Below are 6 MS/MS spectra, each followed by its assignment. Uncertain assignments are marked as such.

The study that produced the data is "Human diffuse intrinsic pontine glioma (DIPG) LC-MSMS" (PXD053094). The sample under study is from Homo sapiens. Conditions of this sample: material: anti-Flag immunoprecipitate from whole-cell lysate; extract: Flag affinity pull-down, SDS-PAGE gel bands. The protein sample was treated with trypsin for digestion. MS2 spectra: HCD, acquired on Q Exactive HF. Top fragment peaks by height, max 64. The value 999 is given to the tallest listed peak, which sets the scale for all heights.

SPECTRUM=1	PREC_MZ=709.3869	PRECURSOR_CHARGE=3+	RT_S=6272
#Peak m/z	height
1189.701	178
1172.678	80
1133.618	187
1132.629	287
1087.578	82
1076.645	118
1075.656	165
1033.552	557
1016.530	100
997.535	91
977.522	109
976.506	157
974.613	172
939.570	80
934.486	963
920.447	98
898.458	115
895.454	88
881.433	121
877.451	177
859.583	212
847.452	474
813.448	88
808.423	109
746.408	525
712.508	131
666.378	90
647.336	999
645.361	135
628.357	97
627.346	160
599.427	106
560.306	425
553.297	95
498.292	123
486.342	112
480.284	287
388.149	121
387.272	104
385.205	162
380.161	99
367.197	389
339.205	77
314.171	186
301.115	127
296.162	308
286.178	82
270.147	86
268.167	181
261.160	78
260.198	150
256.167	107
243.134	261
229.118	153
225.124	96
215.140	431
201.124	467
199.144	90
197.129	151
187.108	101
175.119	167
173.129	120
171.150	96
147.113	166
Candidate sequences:
#1 ELAALFYSVVVSTVSGNELK - 99%
Chemical formula: C97H156N22O31
Precursor mass error: +3.8 ppm
Protein match: Proteasome adapter and scaffold protein ECM29 (ECPAS, Q5VYK3)
Order not shown by the fragments: E1-L2, G16-E18
Ion assignments: y6 647.336; y9 934.486; y10 1033.552; y7 746.408; y8 847.452; TV internal 201.124; a2 215.140; y5 560.306; b4-H2O 367.197; b3-H2O 296.162; b5-H2O 480.284; y11 1132.629; b2 243.134; b3 314.171; b8-H2O 877.451; y1 147.113; b4 385.205; b6-H2O 627.346; b9-H2O 976.506; y2 260.198; b6 645.361; GNE internal 301.115; b5 498.292; SGNE internal 388.149; TV-CO internal 173.129; b7 808.423; LAA internal 256.167; SV internal 187.108; y10-NH3 1016.530; VV-CO internal 171.150; b2-H2O 225.124; VV internal 199.144; b8 895.454; a3 286.178; LF internal 261.160

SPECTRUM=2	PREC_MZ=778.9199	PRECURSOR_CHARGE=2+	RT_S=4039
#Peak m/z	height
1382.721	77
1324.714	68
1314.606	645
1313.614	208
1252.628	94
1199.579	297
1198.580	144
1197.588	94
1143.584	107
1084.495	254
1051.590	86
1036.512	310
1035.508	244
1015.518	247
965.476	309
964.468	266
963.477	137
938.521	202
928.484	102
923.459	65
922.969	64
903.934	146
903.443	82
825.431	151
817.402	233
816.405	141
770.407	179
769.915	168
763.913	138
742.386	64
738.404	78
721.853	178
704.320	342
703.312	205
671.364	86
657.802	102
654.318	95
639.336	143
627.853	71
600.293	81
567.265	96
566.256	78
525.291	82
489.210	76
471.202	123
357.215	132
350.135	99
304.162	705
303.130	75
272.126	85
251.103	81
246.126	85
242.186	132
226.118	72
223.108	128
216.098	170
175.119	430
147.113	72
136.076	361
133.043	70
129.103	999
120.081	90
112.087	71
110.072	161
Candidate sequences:
#1 SQSWILSVNPNRR - 90%
Chemical formula: C67H109N23O20
Precursor mass error: +2.1 ppm
Protein match: Testis-expressed protein 10 (TEX10, Q9NXF1)
Order not shown by the fragments: S1-Q2, I5-N9, P10-R12
Ion assignments: y1 175.119; b9 1015.518; y8-NH3 938.521; parent-NH3 2+ 770.407; b2 216.098; parent-H2O 2+ 769.915; y7-NH3 825.431; y5-NH3 639.336; b4-H2O 471.202; y9-NH3 1051.590; y4-NH3 525.291; y6-NH3 738.404; b12 1382.721; b4 489.210; b3 303.130; y10 2+ 627.853; immonium R-NH3 112.087; y11-NH3 1324.714

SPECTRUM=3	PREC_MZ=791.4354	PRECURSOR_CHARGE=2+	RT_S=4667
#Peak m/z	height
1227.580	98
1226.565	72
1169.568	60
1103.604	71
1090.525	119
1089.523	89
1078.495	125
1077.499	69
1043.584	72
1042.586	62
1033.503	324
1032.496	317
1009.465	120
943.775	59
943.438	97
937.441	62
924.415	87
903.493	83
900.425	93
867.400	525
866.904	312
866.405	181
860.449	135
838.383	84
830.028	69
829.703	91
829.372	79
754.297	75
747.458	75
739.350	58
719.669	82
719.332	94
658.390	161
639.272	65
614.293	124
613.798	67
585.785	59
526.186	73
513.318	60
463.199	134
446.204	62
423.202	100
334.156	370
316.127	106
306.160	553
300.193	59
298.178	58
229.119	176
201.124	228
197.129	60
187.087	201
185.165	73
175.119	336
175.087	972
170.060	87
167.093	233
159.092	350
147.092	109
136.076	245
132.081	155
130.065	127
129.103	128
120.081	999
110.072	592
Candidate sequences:
#1 TTLYSLMMKPIQR - 65%
Ion assignments: y1 175.119; immonium Y 136.076; y7 903.493; y9 1103.604; y4 513.318; b3-H2O 298.178

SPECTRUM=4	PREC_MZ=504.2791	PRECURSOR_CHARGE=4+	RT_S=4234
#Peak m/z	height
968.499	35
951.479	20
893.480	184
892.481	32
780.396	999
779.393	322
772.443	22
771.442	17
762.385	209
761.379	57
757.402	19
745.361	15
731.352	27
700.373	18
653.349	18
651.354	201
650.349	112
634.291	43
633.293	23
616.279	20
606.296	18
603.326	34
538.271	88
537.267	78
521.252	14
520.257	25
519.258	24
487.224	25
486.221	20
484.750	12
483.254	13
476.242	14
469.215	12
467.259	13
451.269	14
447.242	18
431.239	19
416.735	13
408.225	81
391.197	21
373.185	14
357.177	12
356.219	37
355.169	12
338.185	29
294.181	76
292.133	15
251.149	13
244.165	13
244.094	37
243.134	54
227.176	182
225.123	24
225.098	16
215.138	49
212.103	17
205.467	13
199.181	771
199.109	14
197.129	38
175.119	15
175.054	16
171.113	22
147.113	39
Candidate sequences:
#1 TPNGLILSHLPNGPTAHFK - 90%
Chemical formula: C92H144N26O25
Precursor mass error: +3.8 ppm
Protein match: Ribosome production factor 1 (RPF1, Q9H9Y2)
Order not shown by the fragments: T1-P2, N3-L5, S8-H9, P11-N12, T15-A16
Ion assignments: y2 294.181; y1 147.113; y9 968.499; y5 603.326; a2 171.113; y9-NH3 951.479; y7 757.402; y3 431.239; y6 700.373; y12 2+ 653.349; y9-NH3 2+ 476.242; b2 199.109; b5 483.254; b9 2+ 467.259; y9 2+ 484.750

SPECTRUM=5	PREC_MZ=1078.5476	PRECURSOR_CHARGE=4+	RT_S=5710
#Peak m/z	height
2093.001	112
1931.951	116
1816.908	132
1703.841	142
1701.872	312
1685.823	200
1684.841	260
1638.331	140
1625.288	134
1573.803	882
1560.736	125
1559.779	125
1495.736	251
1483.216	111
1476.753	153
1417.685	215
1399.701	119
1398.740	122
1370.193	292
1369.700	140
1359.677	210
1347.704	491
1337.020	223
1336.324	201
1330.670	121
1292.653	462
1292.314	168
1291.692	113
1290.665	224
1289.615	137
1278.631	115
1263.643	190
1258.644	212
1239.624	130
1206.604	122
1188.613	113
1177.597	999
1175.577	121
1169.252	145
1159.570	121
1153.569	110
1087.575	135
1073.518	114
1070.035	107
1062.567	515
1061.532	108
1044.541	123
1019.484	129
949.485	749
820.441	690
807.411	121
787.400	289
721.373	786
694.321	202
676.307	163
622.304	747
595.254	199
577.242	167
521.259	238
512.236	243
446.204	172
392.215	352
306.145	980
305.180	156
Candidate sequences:
#1 SFAMSAVITEGVKPTLSELEKFEDQPEGIDLEVVTESTGK - 99%
Chemical formula: C189H304N44O68S
Precursor mass error: +4.9 ppm
Protein match: Transcription elongation factor SPT5 (SUPT5H, O00267)
Order not shown by the fragments: S1-F2, S5-A6, T9-V12, P14-L19, E20-K21, F22-E23, T38-K40
Ion assignments: y11 1177.597; b3 306.145; y15 1573.803; y7 721.373; y9 949.485; y6 622.304; y8 820.441; y10 1062.567; y13 1347.704; y36 3+ M+1 1292.653; y4 392.215; y16 1701.872; b25 2+ M+1 1370.193; y15 2+ 787.400; y16-NH3 1684.841; y27 2+ 1495.736; PEGID internal 512.236; y5 521.259; y12 1290.665; y38 3+ 1359.677; b7 694.321; b37 3+ 1336.324; b6 595.254; y36 3+ 1292.314; b6-H2O 577.242; b7-H2O 676.307; y3 305.180; y14 1476.753; b25 2+ 1369.700; b30 2+ 1625.288; y17 1816.908; y34 3+ 1239.624; b10-H2O 1019.484; y28 2+ 1559.779; y10-H2O 1044.541; y33 3+ 1206.604; b8 807.411; y21 2+ 1175.577; y13-NH3 1330.670; y11-H2O 1159.570; y19 2093.001

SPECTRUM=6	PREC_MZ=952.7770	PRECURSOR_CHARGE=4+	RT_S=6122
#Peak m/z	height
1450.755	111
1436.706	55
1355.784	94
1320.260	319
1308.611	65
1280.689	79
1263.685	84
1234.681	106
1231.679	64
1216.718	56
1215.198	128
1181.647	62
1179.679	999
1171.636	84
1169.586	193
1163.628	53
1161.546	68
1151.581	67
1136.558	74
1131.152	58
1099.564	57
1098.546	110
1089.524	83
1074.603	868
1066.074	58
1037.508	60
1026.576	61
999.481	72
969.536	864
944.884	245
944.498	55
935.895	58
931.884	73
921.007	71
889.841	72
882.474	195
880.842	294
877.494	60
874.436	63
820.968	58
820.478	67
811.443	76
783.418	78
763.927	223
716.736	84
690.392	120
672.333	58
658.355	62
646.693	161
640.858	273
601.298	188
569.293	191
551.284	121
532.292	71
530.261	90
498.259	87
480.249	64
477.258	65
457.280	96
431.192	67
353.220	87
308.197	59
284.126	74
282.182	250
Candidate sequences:
#1 SEPALAPADFVAPLAPLPIPSNLFVPTPVSSVRPQGR - 90%
Chemical formula: C176H279N45O49
Precursor mass error: +1.7 ppm
Protein match: Isoform 5 of Protein transport protein Sec16A (SEC16A, O15027-5)
Order not shown by the fragments: S1-L5, P7-F10, P13-L14, P18-I19, P26-R37
Ion assignments: y22 2+ 1179.679; y20 2+ 1074.603; y18 2+ 969.536; y25 2+ 1320.260; y12 2+ 640.858; PAL internal 282.182; y14 2+ 763.927; b12 1169.586; b6 569.293; PADFVA internal 601.298; y18 3+ 646.693; y23 2+ 1215.198; b6-H2O 551.284; y13 2+ 690.392; b15 1450.755; b11 1098.546; LFVP internal 457.280; y26 2+ 1355.784; PADFV internal 530.261; PALA internal 353.220; b5 498.259; y20 3+ 716.736; y12-NH3 1263.685; y12 1280.689; PAD internal 284.126; b10 999.481; y17 2+ 921.007; PADF internal 431.192; b12-H2O 1151.581; y15 2+ 820.478; b5-H2O 480.249; PSNLFV internal 658.355; y16 2+ 877.494; PLP internal 308.197; y21 2+ 1131.152; y20-NH3 2+ 1066.074